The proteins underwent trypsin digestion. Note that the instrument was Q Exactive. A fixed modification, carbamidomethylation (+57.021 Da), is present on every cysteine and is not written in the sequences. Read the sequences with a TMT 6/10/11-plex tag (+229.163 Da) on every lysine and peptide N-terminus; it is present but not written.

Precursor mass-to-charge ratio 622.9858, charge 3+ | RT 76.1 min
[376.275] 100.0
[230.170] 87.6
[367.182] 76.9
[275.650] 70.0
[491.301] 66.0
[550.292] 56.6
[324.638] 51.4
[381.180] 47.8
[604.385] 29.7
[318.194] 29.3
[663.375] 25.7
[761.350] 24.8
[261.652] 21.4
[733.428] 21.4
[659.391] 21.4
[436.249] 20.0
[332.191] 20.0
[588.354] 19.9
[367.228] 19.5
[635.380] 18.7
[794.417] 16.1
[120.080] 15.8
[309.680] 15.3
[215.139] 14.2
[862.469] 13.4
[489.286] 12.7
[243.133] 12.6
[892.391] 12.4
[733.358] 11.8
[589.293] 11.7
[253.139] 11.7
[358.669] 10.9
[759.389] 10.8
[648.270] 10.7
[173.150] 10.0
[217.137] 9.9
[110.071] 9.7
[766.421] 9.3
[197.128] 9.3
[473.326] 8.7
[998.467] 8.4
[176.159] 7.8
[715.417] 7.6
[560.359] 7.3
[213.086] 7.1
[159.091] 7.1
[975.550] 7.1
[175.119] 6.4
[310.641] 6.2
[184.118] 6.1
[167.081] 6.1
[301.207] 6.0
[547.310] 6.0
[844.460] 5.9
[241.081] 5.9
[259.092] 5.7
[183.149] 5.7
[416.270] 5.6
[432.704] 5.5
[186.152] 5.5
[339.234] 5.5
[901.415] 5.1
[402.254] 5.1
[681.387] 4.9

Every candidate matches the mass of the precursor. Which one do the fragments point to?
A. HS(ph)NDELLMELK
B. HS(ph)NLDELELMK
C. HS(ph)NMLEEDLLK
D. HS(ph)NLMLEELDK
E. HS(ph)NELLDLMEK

D, which is HS(ph)NLMLEELDK.

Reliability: 0.99
Peak identities: 376.275 y1, 491.301 y2, 604.385 y3, 733.428 y4, 862.469 y5, 975.550 y6, 367.228 b1, 184.118 b1++, 648.270 b3, 324.638 b3++, 761.350 b4, 381.180 b4++, 892.391 b5, 715.417 y4-H2O, 844.460 y5-H2O, 436.249 b2-H3PO4, 550.292 b3-H3PO4, 275.650 b3-H3PO4++, 663.375 b4-H3PO4, 332.191 b4-H3PO4++, 794.417 b5-H3PO4, 339.234 a1, 733.358 a4, 215.139 internal LE-CO, 241.081 internal EE-H2O, 243.133 internal LE, 259.092 internal EE, 110.071 imm(H), 230.170 tag ion